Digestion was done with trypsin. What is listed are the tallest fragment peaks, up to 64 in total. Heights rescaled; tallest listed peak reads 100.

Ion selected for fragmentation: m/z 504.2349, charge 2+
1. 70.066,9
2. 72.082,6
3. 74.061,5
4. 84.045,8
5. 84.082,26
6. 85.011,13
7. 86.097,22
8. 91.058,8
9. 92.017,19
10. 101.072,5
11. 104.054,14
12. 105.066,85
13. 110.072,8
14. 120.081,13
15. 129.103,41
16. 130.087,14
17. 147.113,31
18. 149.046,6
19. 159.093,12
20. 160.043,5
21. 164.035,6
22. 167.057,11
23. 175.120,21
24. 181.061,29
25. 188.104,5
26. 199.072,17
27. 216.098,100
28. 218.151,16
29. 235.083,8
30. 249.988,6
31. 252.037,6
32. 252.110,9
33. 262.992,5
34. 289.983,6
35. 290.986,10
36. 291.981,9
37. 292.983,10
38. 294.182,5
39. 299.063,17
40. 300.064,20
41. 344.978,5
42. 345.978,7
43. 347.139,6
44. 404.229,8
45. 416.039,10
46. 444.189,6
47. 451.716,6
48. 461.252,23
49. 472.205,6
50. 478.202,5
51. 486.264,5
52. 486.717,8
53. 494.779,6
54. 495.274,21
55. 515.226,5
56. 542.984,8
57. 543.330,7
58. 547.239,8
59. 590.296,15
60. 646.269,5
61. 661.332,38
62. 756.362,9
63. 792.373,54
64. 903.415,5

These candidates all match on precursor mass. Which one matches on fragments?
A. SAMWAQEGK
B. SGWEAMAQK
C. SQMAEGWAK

Answer: C

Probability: 99%
Ion assignments:
84.045	immonium E-H2O
84.082	immonium K-NH3
101.072	immonium Q
104.054	immonium M
129.103	y1-H2O
130.087	y1-NH3
147.113	y1
159.093	immonium W
188.104	a2
199.072	b2-NH3
216.098	b2
218.151	y2
347.139	b3
404.229	y3
444.189	int. AEGW
451.716	y8-H2O++
461.252	y4
590.296	y5
661.332	y6
792.373	y7